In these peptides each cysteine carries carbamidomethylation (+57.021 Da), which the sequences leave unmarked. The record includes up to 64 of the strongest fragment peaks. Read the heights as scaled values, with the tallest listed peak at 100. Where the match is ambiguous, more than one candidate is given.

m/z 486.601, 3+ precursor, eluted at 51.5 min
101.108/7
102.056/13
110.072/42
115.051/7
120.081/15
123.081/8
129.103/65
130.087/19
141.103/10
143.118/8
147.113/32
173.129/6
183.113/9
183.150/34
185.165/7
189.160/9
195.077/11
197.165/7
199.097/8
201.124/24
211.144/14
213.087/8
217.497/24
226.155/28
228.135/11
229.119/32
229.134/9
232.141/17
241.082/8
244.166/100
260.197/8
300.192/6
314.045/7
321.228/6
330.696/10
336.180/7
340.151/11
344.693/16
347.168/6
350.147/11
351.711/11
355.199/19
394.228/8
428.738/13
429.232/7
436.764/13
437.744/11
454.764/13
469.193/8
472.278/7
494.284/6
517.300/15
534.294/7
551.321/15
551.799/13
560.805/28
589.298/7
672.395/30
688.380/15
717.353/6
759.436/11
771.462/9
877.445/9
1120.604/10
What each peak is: 147.113 [y_1]; 260.197 [y_2]; 517.300 [y_4]; 759.436 [y_5]; 436.764 [y_6²⁺]; 129.103 [y_1-H2O]; 130.087 [y_1-NH3]; 241.082 [b_2-H2O]; 340.151 [b_3-H2O]; 469.193 [b_4-H2O]; 102.056 [a_1]; 101.108 [imm K]
Best match: EEVEVLK(+114.04)EQIK (prob. 0.90)
Calculated mass: 1456.7773 Da
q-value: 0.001
Neutral mass: 1456.781 Da
Residues whose order the peaks leave open: E1-V5, E8-Q9
Likely interfering peptide: KPLPDHVSIVEPK, 3+, precursor 486.95. Ions: 226.155 [b_2]; 244.166 [y_2]; 472.278 [y_4]; 551.321 [b_5]; 672.395 [y_6]; 688.380 [b_6]; 771.462 [y_7]; 1120.604 [y_10]

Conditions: The sample was prepared from Homo sapiens. Experimental condition: strain: U2OS; material: cells; treatment: MG132 (proteasome inhibitor); dose: 10 µM; time: 4 h; medium: DMEM with 10% fetal bovine serum; extract: diGly (K-ε-GG) antibody enrichment; fraction: pool P1. Enzymatic digestion was performed using trypsin. Instrument and fragmentation method: Q Exactive, HCD.